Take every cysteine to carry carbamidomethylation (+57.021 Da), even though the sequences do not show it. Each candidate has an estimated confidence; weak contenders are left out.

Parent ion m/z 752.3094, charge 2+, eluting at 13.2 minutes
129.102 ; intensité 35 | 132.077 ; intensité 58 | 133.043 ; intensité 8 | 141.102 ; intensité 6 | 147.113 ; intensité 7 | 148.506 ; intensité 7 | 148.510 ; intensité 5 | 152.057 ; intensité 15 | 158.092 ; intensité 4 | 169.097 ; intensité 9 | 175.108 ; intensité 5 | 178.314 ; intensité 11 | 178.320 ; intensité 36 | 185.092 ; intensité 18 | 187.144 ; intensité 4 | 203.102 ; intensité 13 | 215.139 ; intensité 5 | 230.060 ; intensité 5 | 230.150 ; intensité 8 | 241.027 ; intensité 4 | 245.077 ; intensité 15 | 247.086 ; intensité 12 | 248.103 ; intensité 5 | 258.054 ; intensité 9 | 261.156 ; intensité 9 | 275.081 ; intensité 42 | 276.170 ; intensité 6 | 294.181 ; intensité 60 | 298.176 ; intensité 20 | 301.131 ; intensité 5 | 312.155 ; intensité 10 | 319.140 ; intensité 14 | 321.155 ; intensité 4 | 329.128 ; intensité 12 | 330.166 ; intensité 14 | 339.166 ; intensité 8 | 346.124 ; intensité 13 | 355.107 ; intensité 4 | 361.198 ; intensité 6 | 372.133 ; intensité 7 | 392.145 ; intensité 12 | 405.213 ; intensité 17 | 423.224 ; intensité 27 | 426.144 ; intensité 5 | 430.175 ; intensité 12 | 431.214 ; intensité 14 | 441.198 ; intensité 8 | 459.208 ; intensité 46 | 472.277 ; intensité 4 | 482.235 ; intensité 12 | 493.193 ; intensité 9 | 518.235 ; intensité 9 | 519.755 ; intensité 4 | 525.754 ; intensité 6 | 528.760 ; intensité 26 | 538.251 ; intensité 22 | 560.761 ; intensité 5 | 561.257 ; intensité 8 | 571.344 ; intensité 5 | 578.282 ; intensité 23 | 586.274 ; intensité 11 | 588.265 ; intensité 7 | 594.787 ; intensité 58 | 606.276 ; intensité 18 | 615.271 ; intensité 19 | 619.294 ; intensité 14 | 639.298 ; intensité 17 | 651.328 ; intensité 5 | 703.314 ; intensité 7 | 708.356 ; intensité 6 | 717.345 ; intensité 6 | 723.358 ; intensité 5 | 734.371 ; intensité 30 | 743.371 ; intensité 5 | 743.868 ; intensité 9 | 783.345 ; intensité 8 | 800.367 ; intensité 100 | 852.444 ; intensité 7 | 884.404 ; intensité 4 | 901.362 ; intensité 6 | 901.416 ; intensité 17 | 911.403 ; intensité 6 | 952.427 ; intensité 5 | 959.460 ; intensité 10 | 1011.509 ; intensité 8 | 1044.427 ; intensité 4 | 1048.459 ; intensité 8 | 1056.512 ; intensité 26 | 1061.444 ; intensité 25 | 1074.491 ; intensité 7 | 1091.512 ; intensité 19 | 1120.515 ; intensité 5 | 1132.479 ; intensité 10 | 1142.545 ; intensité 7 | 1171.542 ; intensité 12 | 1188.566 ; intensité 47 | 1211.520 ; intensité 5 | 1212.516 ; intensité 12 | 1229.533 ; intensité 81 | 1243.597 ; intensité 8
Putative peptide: NCPACTPGQAQHY
Estimated confidence: secure, 99%
Molecular formula: C61H90N20O21S2; Mass error: +0.8 ppm; Matched intensity: 31%; Cleavages seen: 8 of 12; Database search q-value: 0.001; Protein match: IgGFc-binding protein (FCGBP, Q9Y6R7); Order not shown by the fragments: N1-C2, G8-Q9, A10-Q11, H12-Y13
Peak labels: imm C(cam) = 133.043, a(2) = 247.086, b(2)-17 = 258.054, b(2) = 275.081, y(2)-18 = 301.131, y(2) = 319.140, internal CPA = 329.128, b(3)-17 = 355.107, b(3) = 372.133, b(4)-17 = 426.144, y(3)-17 = 430.175, internal PGQAQ = 482.235, y(4) = 518.235, y(11)^2 = 615.271, internal PGQAQH = 619.294, y(6) = 703.314, y(7)-17 = 783.345, y(7) = 800.367, y(8) = 901.416, y(9)-17 = 1044.427, y(9) = 1061.444, y(10) = 1132.479, y(11)-18 = 1211.520, y(11)-17 = 1212.516, y(11) = 1229.533

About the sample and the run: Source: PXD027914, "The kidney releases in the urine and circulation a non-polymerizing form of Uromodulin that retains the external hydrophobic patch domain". This one is from Homo sapiens. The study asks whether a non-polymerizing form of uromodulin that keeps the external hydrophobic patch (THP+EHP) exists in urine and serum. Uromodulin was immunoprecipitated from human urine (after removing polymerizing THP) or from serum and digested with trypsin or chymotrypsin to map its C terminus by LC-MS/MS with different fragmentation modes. For digestion, chymotrypsin was used. Frag. method: HCD.